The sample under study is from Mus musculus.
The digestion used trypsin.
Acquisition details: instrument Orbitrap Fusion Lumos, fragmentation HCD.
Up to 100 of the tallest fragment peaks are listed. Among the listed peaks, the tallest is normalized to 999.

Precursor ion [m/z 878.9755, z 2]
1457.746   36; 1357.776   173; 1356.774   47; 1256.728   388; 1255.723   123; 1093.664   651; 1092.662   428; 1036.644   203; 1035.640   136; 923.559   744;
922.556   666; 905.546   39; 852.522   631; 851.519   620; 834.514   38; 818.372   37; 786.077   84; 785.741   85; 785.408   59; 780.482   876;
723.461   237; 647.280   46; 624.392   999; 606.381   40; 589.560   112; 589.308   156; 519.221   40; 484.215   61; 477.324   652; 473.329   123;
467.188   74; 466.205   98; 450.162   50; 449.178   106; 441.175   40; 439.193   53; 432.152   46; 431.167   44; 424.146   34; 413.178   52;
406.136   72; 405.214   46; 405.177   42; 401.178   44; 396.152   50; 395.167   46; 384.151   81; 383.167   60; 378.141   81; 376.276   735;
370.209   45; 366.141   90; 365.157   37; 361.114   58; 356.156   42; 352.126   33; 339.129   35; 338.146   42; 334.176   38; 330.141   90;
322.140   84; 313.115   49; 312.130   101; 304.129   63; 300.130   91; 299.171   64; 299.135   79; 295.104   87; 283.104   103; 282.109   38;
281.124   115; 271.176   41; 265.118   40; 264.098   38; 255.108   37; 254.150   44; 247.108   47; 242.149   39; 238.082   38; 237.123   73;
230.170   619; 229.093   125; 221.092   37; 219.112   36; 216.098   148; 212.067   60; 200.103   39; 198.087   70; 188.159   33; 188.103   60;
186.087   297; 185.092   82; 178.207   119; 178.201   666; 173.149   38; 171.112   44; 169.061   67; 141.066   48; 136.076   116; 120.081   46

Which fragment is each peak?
{"376.276": "y1 +K[+229.1629]", "477.324": "y2 +T", "624.392": "y3 +F", "723.461": "y4 +V", "780.482": "y5 +G", "851.519": "y6 +A", "922.556": "y7 +A", "1035.640": "y8 +L", "1092.662": "y9 +G", "1255.723": "y10 +Y", "1356.774": "y11 +T", "186.087": "b2 +AN", "300.130": "b3 +N", "401.178": "b4 +T", "606.381": "y3-H2O", "169.061": "b2-NH3", "283.104": "b3-NH3", "383.167": "b4-H2O", "384.151": "b4-NH3", "484.215": "b5-H2O", "647.280": "b6-H2O", "818.372": "b8-NH3", "171.112": "internal-GL", "188.103": "internal-NT-CO", "198.087": "internal-NT-H2O", "200.103": "internal-AAG", "216.098": "internal-NT", "221.092": "internal-YG", "229.093": "internal-NN", "237.123": "internal-TY-CO", "242.149": "internal-GLA", "247.108": "internal-TY-H2O", "265.118": "internal-TY", "299.171": "internal-AAGV", "304.129": "internal-TYG-H2O", "312.130": "internal-NNT-H2O", "322.140": "internal-TYG", "330.141": "internal-NNT", "334.176": "internal-YGL", "405.214": "internal-YGLA", "120.081": "imm(F)", "136.076": "imm(Y)", "230.170": "cleaved tag", "852.522": "y6+i", "923.559": "y7+i"}

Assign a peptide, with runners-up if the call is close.
ANNTTYGLAAGVFTK[+229.1629]
P(correct): 99%

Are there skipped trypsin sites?
None present.

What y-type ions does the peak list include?
y1, y2, y3, y4, y5, y6, y7, y8, y9, y10 and y11.

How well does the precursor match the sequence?
m/z (calc) = 878.9752; error = +0.3 ppm.

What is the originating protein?
Aldehyde dehydrogenase, cytosolic 1 (Aldh1a7, O35945), residues 421 to 435.